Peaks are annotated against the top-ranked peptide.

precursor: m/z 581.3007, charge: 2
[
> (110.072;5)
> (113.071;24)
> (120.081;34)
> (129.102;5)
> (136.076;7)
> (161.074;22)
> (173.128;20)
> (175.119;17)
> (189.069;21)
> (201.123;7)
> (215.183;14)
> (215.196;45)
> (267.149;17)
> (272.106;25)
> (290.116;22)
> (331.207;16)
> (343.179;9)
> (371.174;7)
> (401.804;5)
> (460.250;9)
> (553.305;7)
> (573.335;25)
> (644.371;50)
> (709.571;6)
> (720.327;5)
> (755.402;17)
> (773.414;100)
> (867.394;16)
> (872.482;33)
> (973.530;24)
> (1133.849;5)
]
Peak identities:
y7: 773.414
y6: 644.371
y8: 872.482
y5: 573.335
b3-H2O: 272.106
y9: 973.530
a2: 161.074
b3: 290.116
b2: 189.069
int TV-CO: 173.128
y7-H2O: 755.402
y1: 175.119
y3: 331.207
y4: 460.250
int TV: 201.123
b4-H2O: 371.174
Match: GMTVEALEGVR
Est. probability: 99%
PTMs: none; Calculated mass: 1160.5860 Da; Share of listed intensity explained: 67%; Residues the ladder does not order: G1-M2, G9-V10

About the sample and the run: Sample details: organism: microbial mat metagenome (Epsilon- and Gammaproteobacteria); material: filamentous microbial biofilm; setting: shallow-water marine gas vent, about 3 m depth; extract: total protein, Laemmli buffer and urea, in-gel trypsin digest; method: label-free nanoLC-MS/MS, C18, Q Exactive HF, data-dependent acquisition. The protein sample was treated with trypsin for digestion.